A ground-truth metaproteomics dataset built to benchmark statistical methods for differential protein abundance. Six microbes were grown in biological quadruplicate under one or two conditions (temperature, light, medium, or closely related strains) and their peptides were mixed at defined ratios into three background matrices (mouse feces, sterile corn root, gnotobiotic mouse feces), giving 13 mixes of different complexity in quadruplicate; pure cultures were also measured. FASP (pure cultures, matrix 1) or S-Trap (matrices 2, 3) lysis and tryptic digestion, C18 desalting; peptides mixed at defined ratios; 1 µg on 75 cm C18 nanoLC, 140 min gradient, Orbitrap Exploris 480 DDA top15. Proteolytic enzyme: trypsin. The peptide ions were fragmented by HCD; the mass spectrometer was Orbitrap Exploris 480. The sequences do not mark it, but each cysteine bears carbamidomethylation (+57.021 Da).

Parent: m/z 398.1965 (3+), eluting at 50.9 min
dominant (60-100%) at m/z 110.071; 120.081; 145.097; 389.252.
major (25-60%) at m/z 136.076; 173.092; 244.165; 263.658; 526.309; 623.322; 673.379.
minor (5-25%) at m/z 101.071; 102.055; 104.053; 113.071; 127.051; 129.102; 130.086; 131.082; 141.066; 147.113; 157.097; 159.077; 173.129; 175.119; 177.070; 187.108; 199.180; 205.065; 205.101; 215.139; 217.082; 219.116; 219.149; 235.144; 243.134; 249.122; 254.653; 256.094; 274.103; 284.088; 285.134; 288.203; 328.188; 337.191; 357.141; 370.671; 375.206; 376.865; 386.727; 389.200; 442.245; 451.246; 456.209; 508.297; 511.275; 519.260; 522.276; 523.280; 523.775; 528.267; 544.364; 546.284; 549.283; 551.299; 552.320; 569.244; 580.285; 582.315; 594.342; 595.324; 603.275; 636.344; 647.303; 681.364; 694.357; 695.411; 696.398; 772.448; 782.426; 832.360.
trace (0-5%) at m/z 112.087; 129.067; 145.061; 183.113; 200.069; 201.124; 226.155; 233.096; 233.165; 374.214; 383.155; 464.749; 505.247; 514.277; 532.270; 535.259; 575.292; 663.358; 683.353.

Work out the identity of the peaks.
* 175.119 = y1
* 288.203 = y2
* 389.252 = y3
* 526.309 = y4
* 263.658 = y4++
* 673.379 = y5
* 337.191 = y5++
* 772.448 = y6
* 386.727 = y6++
* 451.246 = y7++
* 523.280 = y9++
* 205.065 = b2
* 508.297 = y4-H2O
* 254.653 = y4-H2O++
* 328.188 = y5-H2O++
* 442.245 = y7-H2O++
* 141.066 = b2-CH4SO
* 357.141 = b4-CH4SO
* 456.209 = b5-CH4SO
* 603.275 = b6-CH4SO
* 177.070 = a2
* 376.865 = p-CH4SO+++
* 256.094 = internal GSE-H2O
* 274.103 = internal GSE
* 102.055 = Imm-E
* 104.053 = Imm-M
* 110.071 = Imm-H
* 112.087 = Imm-R-NH3
* 120.081 = Imm-F

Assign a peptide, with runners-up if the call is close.
M(ox)GSEVFHTLR [near certain]

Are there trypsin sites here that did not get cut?
No.

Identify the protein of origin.
Enolase (eno, Q1MH36, Rhizobium johnstonii), residues 180 to 189; it is shared, with other genes numbering 1.

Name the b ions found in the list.
b2.

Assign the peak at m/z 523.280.
m/z 523.280 represents y9++, namely the last 9 residues (GSEVFHTLR), charge 2+.